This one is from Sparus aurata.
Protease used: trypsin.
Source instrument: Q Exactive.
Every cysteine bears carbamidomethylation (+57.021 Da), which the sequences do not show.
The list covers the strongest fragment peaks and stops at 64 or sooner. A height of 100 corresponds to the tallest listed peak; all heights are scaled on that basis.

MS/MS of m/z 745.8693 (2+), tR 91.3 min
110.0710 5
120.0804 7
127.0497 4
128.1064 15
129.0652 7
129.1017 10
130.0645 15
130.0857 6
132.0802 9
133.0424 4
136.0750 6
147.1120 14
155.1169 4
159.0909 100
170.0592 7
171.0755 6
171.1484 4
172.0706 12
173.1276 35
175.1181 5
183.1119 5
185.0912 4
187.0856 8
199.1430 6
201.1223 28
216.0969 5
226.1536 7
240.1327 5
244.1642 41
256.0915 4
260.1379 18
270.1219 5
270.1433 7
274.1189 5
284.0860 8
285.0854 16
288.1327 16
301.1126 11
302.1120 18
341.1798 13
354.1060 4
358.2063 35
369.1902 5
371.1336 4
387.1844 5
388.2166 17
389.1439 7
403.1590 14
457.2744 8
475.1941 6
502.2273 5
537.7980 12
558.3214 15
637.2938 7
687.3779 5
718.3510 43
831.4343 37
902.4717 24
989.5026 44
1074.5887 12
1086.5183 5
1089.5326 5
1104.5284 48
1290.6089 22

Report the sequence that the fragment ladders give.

At charge 2+, a precursor m/z of 745.8693 gives a neutral mass of 1489.724 Da.

We read the y series from the C-terminus, starting from water plus a proton (19.018):
y1 147.1120: +128.0942 = K
y2 244.1642: +97.0522 = P
y3 358.2063: +114.0421 = N
y4 457.2744: +99.0681 = V
y5 558.3214: +101.0470 = T
y6 718.3510: +160.0296 = C(+57.02)
y7 831.4343: +113.0833 = L/I
y8 902.4717: +71.0374 = A
y9 989.5026: +87.0309 = S
y10 1104.5284: +115.0258 = D
y11 1290.6089: +186.0805 = W
Going from the last y ion to the whole peptide (MH+): 200.12 = perhaps L/I + S, or T + V (order unknown)

b ladder (N-terminus first), start = proton (1.007):
b2 201.1223: +200.1150 = perhaps L/I + S, or T + V (order unknown)
b4 502.2273: +301.1050 = perhaps D + W (order unknown)

Reading, N- to C-terminus: {200.1150}WDSALCTVNPK (unresolved stretches are given as masses). L stands for leucine or isoleucine, which have the same mass.

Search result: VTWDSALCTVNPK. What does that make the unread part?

The gap of 200.1150 is VT, calculated 200.116.
Its calculated mass is 1489.724 Da, and the precursor gives 1489.724.

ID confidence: high
Fragment annotation: 129.1017 y1-H2O+, 130.0857 y1-NH3+, 133.0424 immonium C(cam), 147.1120 y1+, 159.0909 immonium W, 173.1276 a2+, 183.1119 b2-H2O+, 201.1223 b2+, 226.1536 y2-H2O+, 244.1642 y2+, 260.1379 int. TW-CO, 270.1219 int. TW-H2O, 274.1189 int. LC, 288.1327 int. TW, 302.1120 int. WD, 341.1798 y3-NH3+, 358.2063 y3+, 369.1902 b3-H2O+, 371.1336 int. WDS-H2O, 387.1844 int. DSAL, 389.1439 int. WDS, 403.1590 int. TWD, 457.2744 y4+, 475.1941 int. CTVN, 502.2273 b4+, 558.3214 y5+, 637.2938 y11-NH3++, 718.3510 y6+, 831.4343 y7+, 902.4717 y8+, 989.5026 y9+, 1086.5183 y10-H2O+, 1104.5284 y10+, 1290.6089 y11+